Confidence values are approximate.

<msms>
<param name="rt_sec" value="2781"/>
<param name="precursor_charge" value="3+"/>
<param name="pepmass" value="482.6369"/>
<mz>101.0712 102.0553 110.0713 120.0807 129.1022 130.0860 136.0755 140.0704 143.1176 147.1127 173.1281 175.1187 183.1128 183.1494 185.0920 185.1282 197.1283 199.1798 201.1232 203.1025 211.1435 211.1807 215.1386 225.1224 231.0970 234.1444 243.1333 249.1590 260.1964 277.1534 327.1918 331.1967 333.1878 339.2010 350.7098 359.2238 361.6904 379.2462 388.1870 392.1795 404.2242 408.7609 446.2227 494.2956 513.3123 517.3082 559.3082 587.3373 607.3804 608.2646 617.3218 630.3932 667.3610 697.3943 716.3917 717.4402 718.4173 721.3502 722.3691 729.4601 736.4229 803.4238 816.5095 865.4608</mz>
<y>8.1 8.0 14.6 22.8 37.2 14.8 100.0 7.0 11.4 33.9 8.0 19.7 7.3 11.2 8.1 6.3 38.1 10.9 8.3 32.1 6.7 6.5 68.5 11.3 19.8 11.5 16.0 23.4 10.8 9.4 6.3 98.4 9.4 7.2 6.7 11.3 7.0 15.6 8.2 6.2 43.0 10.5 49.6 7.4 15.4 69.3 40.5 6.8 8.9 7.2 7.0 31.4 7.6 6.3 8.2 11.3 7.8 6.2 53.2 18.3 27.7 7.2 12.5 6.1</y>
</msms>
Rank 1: KHIPIQVILATGR (very strong, 99%)
Modifications: none; Formula: C66H116N20O16; Matched intensity: 23%; Cleavages seen: 7 of 12; Protein match: Unconventional myosin-VIIb (Myo7b, Q99MZ6); Observed mass: 1444.889 Da; Order not shown by the fragments: K1-I3, P4-Q6, T11-G12
Peak assignments:
101.0712 → imm Q
110.0713 → imm H
175.1187 → y1
333.1878 → y3
339.2010 → internal PIQ
350.7098 → b6-NH3++
359.2238 → b6++
379.2462 → b3
404.2242 → y4
408.7609 → b7++
517.3082 → y5
630.3932 → y6
717.4402 → b6
729.4601 → y7
816.5095 → b7

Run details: Species sampled: Mus musculus. Sample details: strain: C57BL/6; material: jejunum enterocytes. Digestion was done with trypsin. Precursors were fragmented using HCD.